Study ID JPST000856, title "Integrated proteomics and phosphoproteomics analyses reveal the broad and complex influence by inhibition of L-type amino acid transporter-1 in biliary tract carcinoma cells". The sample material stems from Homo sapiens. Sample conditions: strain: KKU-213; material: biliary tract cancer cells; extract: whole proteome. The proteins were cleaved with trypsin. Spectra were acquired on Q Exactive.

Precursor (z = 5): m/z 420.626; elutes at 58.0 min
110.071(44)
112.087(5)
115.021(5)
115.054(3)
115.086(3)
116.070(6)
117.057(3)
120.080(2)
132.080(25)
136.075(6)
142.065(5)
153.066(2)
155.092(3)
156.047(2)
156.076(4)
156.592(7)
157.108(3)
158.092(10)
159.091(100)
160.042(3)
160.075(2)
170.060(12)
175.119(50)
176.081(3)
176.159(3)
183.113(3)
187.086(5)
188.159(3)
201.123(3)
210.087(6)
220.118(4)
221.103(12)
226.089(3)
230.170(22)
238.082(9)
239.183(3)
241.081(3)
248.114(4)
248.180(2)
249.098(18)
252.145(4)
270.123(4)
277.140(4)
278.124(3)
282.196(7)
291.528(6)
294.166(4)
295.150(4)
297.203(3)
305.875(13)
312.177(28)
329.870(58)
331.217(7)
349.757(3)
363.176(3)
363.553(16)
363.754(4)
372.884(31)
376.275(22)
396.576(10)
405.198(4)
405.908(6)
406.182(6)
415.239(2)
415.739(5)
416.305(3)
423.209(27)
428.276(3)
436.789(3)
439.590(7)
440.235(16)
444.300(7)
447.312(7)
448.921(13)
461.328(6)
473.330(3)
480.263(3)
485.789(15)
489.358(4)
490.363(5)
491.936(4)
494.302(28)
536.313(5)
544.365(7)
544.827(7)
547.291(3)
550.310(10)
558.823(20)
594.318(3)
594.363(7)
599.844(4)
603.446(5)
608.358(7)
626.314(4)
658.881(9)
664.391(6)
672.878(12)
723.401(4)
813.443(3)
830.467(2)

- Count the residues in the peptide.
  The peptide is 12 residues long.

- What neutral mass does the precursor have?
  2098.094 Da [(m/z − 1.00728) × 5].

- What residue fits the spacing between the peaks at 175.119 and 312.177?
  The difference is 137.058, which corresponds to histidine (H), residue mass 137.059.

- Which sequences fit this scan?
  [+229.1629]-RK[+229.1629]EDEVEEWQHR, 0.99

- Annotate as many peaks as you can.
  imm. W at 159.091, b4+++ at 329.870, y1 at 175.119, imm. H at 110.071, b5+++ at 372.884, b4++ at 494.302, y2 at 312.177, y3-NH3 at 423.209, whole tag at 230.170, b5++ at 558.823, y3 at 440.235, b4-NH3++ at 485.789, b7+++ at 448.921, b7++ at 672.878, b5-NH3++ at 550.310, y1-NH3 at 158.092, b6++ at 608.358, y2++ at 156.592, b6+++ at 405.908, b3+++ at 291.528, imm. R-NH3 at 112.087, y2-NH3 at 295.150, y2-H2O at 294.166, b6-NH3++ at 599.844, b2-NH3++ at 363.754, b8+++ at 491.936, y4 at 626.314, y1-H2O at 157.108, b3-NH3++ at 428.276, b3++ at 436.789

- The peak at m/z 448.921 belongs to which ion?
  The ion b7+++ gives the peak at m/z 448.921; it corresponds to the first 7 residues (RKEDEVE), charge 3+.

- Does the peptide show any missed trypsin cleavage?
  missed=2; after R1 and K2.

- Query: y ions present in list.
  y1, y2, y3 and y4.

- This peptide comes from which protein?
  Ezrin (EZR, P15311), residues 437 to 448.